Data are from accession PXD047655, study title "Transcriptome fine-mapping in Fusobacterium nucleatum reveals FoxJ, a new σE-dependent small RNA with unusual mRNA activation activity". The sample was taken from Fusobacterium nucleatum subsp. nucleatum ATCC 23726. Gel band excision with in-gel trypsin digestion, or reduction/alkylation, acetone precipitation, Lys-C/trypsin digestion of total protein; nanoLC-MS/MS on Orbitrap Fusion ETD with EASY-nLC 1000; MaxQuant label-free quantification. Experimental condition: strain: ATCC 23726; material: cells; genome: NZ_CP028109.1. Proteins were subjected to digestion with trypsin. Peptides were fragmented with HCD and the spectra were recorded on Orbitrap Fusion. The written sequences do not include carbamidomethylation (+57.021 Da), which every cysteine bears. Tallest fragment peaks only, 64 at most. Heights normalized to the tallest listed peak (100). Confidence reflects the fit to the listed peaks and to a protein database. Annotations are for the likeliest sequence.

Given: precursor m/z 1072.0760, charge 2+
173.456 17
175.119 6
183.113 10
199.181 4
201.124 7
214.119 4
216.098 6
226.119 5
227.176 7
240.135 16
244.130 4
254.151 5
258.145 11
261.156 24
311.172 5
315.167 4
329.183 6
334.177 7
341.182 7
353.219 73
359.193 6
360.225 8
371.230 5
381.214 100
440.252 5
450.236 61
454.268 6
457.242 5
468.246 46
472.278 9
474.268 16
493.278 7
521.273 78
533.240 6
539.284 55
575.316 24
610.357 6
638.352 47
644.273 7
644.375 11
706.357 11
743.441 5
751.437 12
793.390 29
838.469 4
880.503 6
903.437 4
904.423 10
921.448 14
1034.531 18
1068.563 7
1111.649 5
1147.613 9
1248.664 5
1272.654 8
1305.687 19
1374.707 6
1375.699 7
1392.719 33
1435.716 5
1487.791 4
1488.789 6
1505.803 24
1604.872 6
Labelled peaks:
261.16	y2
360.23	y3
474.27	y4
575.32	y5
706.36	y6
793.39	y7
921.45	y8
1034.53	y9
1147.61	y10
1248.66	y11
1305.69	y12
1392.72	y13
1505.80	y14
1604.87	y15
381.21	b4
468.25	b5
539.28	b6
638.35	b7
751.44	b8
838.47	b9
244.13	y2-NH3
457.24	y4-NH3
903.44	y8-H2O
904.42	y8-NH3
1374.71	y13-H2O
1375.70	y13-NH3
1487.79	y14-H2O
1488.79	y14-NH3
450.24	b5-H2O
521.27	b6-H2O
183.11	a2
240.14	a3
353.22	a4
440.25	a5
610.36	a7
199.18	int. LL-CO
201.12	int. LS
214.12	int. NV
216.10	int. QS
227.18	int. LL
258.15	int. GLS
311.17	int. LQS-H2O
315.17	int. TNV
329.18	int. LQS
359.19	int. ISGT
371.23	int. LSAV
What it could be:
- (-17.03)-QVGLSAVISGTLLQSMTNVNK - 0.99
Modifications: cyclisation to pyroglutamate on the N-terminus | Elemental formula: C92H159N25O31S | Bonds covered: 16 of 20 | Source protein: Branched-chain amino acid ABC transporter, permease protein (mglC, D5RD14) | Species: Fusobacterium nucleatum | Order not shown by the fragments: Q1-L4, N20-K21